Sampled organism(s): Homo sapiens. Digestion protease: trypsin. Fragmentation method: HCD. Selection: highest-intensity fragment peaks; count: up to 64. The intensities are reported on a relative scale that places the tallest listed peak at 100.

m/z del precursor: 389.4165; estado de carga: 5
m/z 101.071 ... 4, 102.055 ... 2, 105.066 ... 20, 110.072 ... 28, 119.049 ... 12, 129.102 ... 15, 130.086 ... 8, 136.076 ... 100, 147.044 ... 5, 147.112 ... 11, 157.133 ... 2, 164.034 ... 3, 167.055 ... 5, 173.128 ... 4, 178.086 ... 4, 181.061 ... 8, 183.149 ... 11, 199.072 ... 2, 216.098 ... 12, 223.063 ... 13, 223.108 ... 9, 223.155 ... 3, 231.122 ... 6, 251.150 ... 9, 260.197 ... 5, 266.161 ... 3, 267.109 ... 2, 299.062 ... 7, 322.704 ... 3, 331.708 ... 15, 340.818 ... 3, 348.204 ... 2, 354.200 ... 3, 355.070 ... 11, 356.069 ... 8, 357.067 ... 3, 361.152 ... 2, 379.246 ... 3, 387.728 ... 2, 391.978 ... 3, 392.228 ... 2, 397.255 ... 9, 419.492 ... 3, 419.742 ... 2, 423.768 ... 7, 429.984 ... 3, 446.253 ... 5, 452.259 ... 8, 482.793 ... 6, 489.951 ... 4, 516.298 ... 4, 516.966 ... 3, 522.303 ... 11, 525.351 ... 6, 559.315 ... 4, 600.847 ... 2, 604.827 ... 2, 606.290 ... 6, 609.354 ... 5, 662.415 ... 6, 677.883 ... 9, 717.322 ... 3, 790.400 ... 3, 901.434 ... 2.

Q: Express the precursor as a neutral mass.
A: Taking the proton mass 1.00728 off the m/z and then multiplying by 5 gives 1942.046 Da.

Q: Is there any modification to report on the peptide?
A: No, none to report.

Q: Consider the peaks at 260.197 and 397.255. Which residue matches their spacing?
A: For a gap of 137.058, the match is histidine (H), with residue mass 137.059.

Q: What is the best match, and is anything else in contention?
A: YSQPLHEEIALHKHLK (99%)

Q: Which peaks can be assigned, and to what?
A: 147.112 -> y1, 260.197 -> y2, 397.255 -> y3, 525.351 -> y4, 662.415 -> y5, 331.708 -> y5(2+), 423.768 -> y7(2+), 609.354 -> y10(2+), 677.883 -> y11(2+), 452.259 -> y11(3+), 489.951 -> y12(3+), 522.303 -> y13(3+), 129.102 -> y1-18, 130.086 -> y1-17, 379.246 -> y3-18, 361.152 -> b3-18, 223.108 -> a2, 216.098 -> int SQ, 223.155 -> int LH-28, 251.150 -> int LH, 266.161 -> int HK, 267.109 -> int HE, 348.204 -> int PLH, 606.290 -> int PLHEE, 101.071 -> imm(Q), 102.055 -> imm(E), 110.072 -> imm(H), 136.076 -> imm(Y)